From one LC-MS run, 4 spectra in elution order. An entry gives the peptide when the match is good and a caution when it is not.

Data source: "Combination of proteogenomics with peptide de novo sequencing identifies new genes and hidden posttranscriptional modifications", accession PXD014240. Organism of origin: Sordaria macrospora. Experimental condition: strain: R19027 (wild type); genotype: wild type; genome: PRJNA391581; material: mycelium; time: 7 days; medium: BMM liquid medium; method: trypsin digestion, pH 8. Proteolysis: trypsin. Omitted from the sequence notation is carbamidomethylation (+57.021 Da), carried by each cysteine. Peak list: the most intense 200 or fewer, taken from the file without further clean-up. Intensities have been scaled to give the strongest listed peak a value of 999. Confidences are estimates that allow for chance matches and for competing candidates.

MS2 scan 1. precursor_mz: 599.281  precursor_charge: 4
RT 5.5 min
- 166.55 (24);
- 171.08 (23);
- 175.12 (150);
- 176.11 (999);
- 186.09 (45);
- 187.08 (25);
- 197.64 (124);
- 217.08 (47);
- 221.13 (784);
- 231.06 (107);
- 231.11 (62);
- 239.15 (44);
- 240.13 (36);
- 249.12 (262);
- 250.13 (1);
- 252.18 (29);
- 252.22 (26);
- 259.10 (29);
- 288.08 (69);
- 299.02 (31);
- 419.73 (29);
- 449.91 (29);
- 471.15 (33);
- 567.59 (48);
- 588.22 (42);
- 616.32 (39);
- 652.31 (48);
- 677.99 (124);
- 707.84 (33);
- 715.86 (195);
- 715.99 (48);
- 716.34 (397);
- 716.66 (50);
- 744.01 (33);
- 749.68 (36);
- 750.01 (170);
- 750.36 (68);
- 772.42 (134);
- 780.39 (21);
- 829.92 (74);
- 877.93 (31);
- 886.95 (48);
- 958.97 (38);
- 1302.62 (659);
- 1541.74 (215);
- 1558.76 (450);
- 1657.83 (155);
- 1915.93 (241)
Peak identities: y1 (175.12) | internal-TD (217.08) | a2 (221.13) | internal-DD (231.06) | b2-H2O (231.11) | b2 (249.12) | b2+i (250.13) | internal-GSN (259.10) | internal-DDG (288.08) | y6 (616.32) | y13^2 (715.86) | y20^3 (715.99) | y21^3 (749.68) | y7 (772.42) | y16-NH3^2 (877.93) | y12 (1302.62) | y14-NH3 (1541.74) | y14 (1558.76) | y15 (1657.83) | y18 (1915.93)
Possible peptides:
* FTDDGSNVQKGQETDRNQGAAR [high, 90%]

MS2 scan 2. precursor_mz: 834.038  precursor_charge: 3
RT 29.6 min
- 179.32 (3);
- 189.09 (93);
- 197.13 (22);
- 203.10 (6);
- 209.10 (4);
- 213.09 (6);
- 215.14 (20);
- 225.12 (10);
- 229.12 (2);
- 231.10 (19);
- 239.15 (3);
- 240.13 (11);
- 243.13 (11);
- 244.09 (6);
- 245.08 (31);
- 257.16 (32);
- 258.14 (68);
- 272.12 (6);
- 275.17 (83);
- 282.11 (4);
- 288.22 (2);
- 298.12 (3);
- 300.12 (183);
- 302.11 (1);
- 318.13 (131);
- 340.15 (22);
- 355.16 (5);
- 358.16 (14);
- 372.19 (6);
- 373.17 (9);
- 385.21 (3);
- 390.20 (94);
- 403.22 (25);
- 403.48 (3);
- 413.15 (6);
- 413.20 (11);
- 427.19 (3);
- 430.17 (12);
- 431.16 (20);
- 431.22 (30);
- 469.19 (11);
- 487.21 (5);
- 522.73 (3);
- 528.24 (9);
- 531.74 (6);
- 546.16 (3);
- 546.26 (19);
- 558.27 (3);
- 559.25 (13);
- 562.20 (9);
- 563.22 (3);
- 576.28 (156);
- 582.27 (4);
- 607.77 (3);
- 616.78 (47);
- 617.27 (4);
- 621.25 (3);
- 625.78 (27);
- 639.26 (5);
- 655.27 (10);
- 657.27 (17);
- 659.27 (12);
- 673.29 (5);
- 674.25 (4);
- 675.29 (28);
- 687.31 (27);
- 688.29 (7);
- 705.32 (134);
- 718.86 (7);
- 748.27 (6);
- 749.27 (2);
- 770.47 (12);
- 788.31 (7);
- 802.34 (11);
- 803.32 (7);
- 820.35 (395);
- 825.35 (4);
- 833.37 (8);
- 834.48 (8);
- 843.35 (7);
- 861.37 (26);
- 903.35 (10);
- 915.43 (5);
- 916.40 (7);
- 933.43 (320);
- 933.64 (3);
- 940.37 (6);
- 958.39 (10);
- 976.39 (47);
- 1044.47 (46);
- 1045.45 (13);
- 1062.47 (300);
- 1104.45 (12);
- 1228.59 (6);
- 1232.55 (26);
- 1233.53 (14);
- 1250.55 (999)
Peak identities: internal-VTG-H2O (240.13) | internal-ED (245.08) | internal-VTG (258.14) | b6-NH3^2 (300.12) | b4-NH3 (427.19) | b5 (559.25) | b12-H2O^2 (616.78) | b12-H2O^2+i (617.27) | b12^2 (625.78) | b10-NH3 (1062.47) | b12-H2O (1232.55) | b12-NH3 (1233.53) | b12 (1250.55)
Possible peptides:
* RADTDGRSGYNGEDDDTVSVTGGR [very low, 35%]
* TIDAAGFSQDPDANYNSM[Oxidation]FYQK selected as M+1 [very low, 10%]
The evidence is split between these peptides.

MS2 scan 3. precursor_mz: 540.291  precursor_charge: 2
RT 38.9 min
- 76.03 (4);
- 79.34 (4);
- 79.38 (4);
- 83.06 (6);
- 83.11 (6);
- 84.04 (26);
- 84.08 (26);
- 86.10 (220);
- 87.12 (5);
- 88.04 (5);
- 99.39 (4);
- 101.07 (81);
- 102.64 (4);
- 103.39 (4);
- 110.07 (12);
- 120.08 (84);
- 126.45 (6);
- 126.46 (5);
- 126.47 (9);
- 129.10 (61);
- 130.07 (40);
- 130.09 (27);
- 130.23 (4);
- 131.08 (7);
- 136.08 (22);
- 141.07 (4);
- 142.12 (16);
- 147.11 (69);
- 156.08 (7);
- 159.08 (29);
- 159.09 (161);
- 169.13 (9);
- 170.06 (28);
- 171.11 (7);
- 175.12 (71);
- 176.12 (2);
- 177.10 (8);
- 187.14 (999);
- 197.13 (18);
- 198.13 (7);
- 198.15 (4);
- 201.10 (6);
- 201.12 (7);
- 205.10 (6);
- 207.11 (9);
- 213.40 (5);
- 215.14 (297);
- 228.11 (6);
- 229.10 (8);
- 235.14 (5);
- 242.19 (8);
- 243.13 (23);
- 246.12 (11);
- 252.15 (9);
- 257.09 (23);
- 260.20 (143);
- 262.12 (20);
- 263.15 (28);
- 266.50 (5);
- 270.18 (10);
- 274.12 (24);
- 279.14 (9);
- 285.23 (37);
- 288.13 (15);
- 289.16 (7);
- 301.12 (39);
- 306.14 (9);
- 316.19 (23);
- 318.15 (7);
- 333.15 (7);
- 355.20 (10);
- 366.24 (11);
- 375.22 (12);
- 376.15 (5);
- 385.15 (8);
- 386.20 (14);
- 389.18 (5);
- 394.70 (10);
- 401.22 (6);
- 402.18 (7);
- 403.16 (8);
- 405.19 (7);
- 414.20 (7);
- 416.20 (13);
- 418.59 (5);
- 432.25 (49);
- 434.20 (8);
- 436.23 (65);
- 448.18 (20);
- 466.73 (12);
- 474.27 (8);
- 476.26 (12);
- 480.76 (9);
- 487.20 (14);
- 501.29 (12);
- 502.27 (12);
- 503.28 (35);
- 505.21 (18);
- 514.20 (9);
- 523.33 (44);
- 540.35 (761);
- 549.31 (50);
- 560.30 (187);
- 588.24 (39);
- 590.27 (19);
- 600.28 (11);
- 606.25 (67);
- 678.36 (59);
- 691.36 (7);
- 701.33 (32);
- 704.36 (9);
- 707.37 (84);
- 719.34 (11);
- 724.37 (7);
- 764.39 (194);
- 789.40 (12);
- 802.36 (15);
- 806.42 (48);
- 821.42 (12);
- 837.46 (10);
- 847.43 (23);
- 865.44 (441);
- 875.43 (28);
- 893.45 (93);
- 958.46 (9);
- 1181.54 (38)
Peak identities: K-NH3 immonium (84.08) | L/I immonium (86.10) | D immonium (88.04) | F immonium (120.08) | y1-H2O (129.10) | y1-NH3 (130.09) | internal-TG-CO (131.08) | internal-TG-H2O (141.07) | y1 (147.11) | internal-TG (159.08) | internal-GF-CO (177.10) | a2 (187.14) | b2-H2O (197.13) | internal-GF (205.10) | b2 (215.14) | y2-H2O (242.19) | y2 (260.20) | internal-GFG (262.12) | internal-TGF-H2O (288.13) | internal-GAGD (301.12) | internal-TGF (306.14) | b3 (316.19) | internal-GFGA (333.15) | b4-H2O (355.20) | y3 (375.22) | y4 (432.25) | y10-H2O^2 (480.76) | b5-H2O (502.27) | y5 (503.28) | y6 (560.30) | y7 (707.37) | y8 (764.39) | y9-H2O (847.43) | y9 (865.44)
Possible peptides:
* TLTGFGAGDIK [very high, 99%]
Probable second peptide in the scan: WSQEIFNR/2 at m/z 540.27, with y1 (175.12) | b2 (274.12) | y2 (289.16) | b3 (402.18) | y3 (436.23) | y4 (549.31) | y5 (678.36) | y6 (806.42) | y7 (893.45)

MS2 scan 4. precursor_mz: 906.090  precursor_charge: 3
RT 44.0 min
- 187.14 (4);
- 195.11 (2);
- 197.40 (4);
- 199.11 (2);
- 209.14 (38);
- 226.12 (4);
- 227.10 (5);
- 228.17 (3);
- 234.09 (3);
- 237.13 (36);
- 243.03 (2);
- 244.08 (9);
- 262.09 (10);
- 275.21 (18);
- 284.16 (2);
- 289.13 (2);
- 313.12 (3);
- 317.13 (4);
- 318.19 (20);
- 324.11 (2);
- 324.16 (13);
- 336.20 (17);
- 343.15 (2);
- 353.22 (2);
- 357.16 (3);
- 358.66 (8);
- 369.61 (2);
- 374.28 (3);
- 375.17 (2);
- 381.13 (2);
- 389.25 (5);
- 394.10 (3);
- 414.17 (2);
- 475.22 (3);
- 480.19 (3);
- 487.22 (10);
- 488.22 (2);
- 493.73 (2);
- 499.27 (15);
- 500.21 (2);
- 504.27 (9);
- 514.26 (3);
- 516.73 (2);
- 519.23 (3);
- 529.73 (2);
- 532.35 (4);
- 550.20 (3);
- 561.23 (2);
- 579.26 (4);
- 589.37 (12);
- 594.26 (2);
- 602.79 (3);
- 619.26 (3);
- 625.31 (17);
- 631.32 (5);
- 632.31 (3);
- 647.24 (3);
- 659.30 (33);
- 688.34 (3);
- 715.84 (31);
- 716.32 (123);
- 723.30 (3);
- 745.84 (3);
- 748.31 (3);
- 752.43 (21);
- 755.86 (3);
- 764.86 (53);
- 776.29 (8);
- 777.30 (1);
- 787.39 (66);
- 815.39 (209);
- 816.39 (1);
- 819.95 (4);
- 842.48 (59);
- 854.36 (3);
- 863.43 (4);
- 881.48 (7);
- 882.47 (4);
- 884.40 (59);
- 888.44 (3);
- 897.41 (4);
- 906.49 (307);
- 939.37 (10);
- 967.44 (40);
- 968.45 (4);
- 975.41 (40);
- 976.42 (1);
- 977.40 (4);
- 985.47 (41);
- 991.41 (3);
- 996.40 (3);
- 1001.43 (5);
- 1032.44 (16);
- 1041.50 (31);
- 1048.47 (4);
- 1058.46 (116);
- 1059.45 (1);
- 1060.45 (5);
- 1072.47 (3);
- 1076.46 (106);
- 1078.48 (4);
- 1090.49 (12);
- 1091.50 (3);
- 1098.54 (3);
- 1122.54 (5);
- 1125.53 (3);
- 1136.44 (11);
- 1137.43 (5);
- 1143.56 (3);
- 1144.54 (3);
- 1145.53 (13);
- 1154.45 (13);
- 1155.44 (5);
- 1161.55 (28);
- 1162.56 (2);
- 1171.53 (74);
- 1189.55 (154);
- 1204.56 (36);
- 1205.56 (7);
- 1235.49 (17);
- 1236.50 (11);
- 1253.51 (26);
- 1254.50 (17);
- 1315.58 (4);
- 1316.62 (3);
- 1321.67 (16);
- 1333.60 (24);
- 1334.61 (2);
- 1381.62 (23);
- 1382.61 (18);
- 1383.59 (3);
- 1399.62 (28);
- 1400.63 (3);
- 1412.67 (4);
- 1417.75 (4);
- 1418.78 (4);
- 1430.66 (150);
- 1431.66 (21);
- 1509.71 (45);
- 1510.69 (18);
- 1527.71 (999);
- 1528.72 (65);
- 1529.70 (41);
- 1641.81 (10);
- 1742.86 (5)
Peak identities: internal-PP (195.11) | internal-PE-CO (199.11) | a2 (209.14) | internal-PE (227.10) | internal-VK (228.17) | internal-CT-CO (234.09) | b2 (237.13) | internal-CT-H2O (244.08) | internal-CT (262.09) | y2 (275.21) | internal-CGV (317.13) | b3-H2O (318.19) | internal-PPE (324.16) | b3 (336.20) | internal-CTL-H2O (357.16) | b6^2 (358.66) | y3 (374.28) | internal-CTL (375.17) | internal-VYCG (480.19) | internal-PPEY (487.22) | internal-PPEY+i (488.22) | b4 (499.27) | b9-H2O^2 (529.73) | y5 (532.35) | internal-PEYC (550.20) | y6 (589.37) | y10^2 (602.79) | internal-PPEYC (647.24) | b5 (659.30) | y12^2 (715.84) | b6 (716.32) | y7 (752.43) | internal-PPEYCE (776.29) | internal-PPEYCE+i (777.30) | a7 (787.39) | b7 (815.39) | b7+i (816.39) | y8 (881.48) | b8 (975.41) | b8+i (976.42) | y9 (1041.50) | a9 (1048.47) | b9-H2O (1058.46) | b9-H2O+i (1059.45) | b9 (1076.46) | a10 (1161.55) | a10+i (1162.56) | b10-H2O (1171.53) | b10 (1189.55) | y10 (1204.56) | y10+i (1205.56) | y11-H2O (1315.58) | y11 (1333.60) | y11+i (1334.61) | y12-H2O (1412.67) | y12 (1430.66) | y12+i (1431.66) | y13-H2O (1509.71) | y13-NH3 (1510.69) | y13 (1527.71) | y13+i (1528.72)
Possible peptides:
* HVVYCGVCTLPPEYCEYGGTVKK [very high, 99%]